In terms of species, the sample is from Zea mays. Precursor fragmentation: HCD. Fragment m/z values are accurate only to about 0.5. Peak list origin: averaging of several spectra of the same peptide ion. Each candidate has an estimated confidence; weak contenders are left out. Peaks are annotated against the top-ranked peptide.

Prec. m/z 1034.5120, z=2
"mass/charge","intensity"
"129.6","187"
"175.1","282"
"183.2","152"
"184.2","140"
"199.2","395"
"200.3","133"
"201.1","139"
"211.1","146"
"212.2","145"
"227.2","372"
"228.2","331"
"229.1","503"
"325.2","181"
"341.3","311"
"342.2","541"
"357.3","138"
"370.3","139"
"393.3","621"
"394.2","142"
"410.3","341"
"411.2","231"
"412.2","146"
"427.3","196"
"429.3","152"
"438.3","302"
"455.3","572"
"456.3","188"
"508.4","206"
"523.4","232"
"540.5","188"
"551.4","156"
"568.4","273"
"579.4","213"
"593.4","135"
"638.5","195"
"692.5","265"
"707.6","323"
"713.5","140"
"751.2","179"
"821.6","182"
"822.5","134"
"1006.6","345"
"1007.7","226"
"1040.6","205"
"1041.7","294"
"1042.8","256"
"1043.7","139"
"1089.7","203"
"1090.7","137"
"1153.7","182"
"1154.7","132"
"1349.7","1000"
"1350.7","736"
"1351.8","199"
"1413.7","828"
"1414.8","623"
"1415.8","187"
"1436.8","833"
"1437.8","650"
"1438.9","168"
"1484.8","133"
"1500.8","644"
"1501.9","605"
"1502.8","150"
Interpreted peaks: 175.1 = y1, 199.2 = a2, 227.2 = b2, 341.3 = b3, 393.3 = y3, 394.2 = y3 13C, 427.3 = a4, 438.3 = b4-NH3, 455.3 = b4, 456.3 = b4 13C, 508.4 = y4, 540.5 = a5, 551.4 = b5-NH3, 568.4 = b5, 579.4 = y5, 638.5 = b6-NH3, 692.5 = y6, 707.6 = y12++, 751.2 = y13++, 821.6 = y7, 1006.6 = y9, 1007.7 = y9 13C, 1153.7 = y10, 1154.7 = y10 13C, 1413.7 = y12, 1414.8 = y12 13C, 1500.8 = y13, 1501.9 = y13 13C
Match: LLNNISPYM(+15.99)GQELADAFR, probability 99%
Chemical formula: C91H142N24O29S
Theoretical neutral mass: 2067.0095 Da
Intensity explained: 49%
Cleavages seen: 13 of 17